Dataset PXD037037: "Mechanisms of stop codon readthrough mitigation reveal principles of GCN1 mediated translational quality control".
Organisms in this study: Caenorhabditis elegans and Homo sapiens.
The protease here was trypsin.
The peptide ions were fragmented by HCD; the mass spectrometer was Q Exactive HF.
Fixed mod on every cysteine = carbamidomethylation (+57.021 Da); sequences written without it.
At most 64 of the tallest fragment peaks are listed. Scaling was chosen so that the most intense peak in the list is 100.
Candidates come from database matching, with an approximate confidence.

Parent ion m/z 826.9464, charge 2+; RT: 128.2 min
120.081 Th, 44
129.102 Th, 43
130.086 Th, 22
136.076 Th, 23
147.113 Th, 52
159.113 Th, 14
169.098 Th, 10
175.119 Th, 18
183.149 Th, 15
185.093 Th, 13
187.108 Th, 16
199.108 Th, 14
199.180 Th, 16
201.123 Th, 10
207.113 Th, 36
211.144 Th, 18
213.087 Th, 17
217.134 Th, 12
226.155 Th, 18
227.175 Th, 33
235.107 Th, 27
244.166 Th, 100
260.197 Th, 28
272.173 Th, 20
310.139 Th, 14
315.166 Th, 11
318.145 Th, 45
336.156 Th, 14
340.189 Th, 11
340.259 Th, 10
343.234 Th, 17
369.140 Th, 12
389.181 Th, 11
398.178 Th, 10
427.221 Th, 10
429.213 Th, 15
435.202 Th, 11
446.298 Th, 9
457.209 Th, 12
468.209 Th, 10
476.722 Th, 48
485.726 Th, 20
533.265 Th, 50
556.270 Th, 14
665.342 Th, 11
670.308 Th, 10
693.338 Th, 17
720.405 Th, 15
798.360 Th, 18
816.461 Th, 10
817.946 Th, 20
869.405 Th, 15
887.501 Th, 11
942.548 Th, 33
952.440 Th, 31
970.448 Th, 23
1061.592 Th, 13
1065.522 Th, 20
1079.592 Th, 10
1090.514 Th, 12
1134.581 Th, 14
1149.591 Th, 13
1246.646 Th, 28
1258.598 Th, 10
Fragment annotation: 147.113 -> y1; 260.197 -> y2; 446.298 -> y4; 942.548 -> y8; 1079.592 -> y9; 129.102 -> y1-H2O; 130.086 -> y1-NH3; 1061.592 -> y9-H2O; 310.139 -> b3-H2O; 457.209 -> b4-H2O; 693.338 -> b6-H2O; 1090.514 -> b9-H2O; 199.108 -> a2; 817.946 -> prec-H2O++; 120.081 -> Imm-F
Likeliest peptide: EPTFVHPWNVSVLK 90%
Calculated monoisotopic mass: 1651.8722 Da
Intensity explained: 26%
Backbone bonds with an ion: 5 of 13
Source protein: WD_REPEATS_REGION domain-containing protein (CELE_F46C5.9, G5EFD7)
Residues: 75-88
Protein's organism: Caenorhabditis elegans
Observed mass: 1651.878 Da
Order not fixed by the main ion series: E1-V5, P7-V10, S11-V12